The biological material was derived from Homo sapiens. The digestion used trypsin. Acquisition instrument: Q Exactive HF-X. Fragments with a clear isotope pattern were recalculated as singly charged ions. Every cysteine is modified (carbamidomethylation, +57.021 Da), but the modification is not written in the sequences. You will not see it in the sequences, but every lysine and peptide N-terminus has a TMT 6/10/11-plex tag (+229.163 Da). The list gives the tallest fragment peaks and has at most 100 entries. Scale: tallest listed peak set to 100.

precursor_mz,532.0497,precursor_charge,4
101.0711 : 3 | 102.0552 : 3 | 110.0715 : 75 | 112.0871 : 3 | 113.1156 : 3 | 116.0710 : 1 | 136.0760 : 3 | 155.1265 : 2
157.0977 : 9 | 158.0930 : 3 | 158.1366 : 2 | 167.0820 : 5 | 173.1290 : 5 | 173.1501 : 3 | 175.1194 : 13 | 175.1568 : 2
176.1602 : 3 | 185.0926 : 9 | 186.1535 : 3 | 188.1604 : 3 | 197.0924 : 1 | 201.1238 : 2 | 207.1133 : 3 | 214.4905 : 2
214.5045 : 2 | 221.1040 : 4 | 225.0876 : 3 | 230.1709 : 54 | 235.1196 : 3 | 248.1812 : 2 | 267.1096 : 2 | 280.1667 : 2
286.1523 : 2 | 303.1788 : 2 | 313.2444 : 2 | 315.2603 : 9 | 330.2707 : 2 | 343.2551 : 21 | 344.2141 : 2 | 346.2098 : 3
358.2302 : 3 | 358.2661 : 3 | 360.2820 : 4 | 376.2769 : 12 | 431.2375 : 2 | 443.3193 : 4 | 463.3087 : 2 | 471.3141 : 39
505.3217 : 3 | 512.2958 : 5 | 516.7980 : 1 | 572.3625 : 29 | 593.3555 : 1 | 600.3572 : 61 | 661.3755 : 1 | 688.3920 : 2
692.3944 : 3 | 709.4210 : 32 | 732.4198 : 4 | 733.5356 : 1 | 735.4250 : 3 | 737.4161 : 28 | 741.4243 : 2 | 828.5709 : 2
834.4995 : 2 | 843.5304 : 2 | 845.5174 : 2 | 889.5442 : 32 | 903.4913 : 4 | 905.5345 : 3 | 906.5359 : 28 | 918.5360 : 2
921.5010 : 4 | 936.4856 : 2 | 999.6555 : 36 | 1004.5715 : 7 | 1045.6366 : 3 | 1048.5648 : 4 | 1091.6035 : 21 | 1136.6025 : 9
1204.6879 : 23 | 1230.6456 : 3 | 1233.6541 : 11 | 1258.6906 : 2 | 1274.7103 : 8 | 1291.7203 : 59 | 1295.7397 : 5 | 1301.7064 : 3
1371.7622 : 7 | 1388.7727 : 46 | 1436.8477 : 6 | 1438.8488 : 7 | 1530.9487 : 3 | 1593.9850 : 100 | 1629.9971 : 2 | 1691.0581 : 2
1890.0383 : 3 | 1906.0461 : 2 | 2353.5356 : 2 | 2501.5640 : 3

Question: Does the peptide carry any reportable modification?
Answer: No.

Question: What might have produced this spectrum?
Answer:
  IQEHPSLSDTKQQR (near certain, 99%)

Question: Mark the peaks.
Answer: 101.07 = immonium Q | 102.06 = immonium E | 110.07 = immonium H | 112.09 = immonium R-NH3 | 157.10 = internal PS-CO | 158.09 = y1-NH3 | 167.08 = internal PS-H2O | 173.13 = internal SL-CO | 175.12 = y1 | 185.09 = internal PS | 201.12 = internal SL | 230.17 = tag ion | 235.12 = internal HP | 267.11 = internal EH | 286.15 = y2-NH3 | 303.18 = y2 | 315.26 = a1 | 343.26 = b1 | 431.24 = y3 | 443.32 = a2 | 471.31 = b2 | 572.36 = a3 | 600.36 = b3 | 661.38 = internal SDTK | 709.42 = a4 | 737.42 = b4 | 889.54 = y5 | 903.49 = b6-H2O | 921.50 = b6 | 1004.57 = y6 | 1091.60 = y7 | 1204.69 = y8 | 1291.72 = y9 | 1388.77 = y10

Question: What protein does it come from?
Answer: Protein FAM13A (FAM13A, O94988), residues 532 to 545.

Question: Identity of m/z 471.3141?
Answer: The signal at m/z 471.3141 is annotated b2: the first 2 residues (IQ), charge 1+.

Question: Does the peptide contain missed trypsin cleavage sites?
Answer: The chain stayed uncut after K11, which makes 1.

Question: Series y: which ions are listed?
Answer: y1, y2, y3, y5, y6, y7, y8, y9 and y10.